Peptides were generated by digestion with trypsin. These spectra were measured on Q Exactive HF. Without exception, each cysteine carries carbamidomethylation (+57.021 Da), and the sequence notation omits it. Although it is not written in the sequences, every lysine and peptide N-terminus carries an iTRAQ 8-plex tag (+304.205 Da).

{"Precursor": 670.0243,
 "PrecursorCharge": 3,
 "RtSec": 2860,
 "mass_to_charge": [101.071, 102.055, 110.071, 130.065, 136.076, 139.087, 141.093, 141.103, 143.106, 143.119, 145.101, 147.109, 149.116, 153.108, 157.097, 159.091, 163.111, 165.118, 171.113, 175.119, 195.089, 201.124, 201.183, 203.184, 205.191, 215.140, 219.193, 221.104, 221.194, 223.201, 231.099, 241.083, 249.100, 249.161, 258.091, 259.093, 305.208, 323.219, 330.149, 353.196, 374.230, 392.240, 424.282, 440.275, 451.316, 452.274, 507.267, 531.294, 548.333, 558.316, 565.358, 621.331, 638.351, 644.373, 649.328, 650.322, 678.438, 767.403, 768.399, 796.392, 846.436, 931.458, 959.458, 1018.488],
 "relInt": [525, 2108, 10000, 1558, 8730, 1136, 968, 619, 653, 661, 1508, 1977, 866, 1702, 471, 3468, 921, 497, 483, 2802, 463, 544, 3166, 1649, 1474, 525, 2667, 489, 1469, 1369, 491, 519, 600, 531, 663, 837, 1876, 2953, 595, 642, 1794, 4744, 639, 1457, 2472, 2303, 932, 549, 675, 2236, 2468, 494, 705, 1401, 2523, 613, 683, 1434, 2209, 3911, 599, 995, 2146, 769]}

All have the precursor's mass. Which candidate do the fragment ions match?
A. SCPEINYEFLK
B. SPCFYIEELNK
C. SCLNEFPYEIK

B, which is SPCFYIEELNK.

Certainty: very high
Assignments: [(102.055, "Imm-E"), (136.076, "Imm-Y"), (305.208, "tag ion"), (392.240, "b1+"), (451.316, "y1+"), (548.333, "y2-NH3+"), (565.358, "y2+"), (621.331, "a3+"), (649.328, "b3+"), (678.438, "y3+"), (768.399, "a4+"), (796.392, "b4+"), (931.458, "a5+"), (959.458, "b5+")]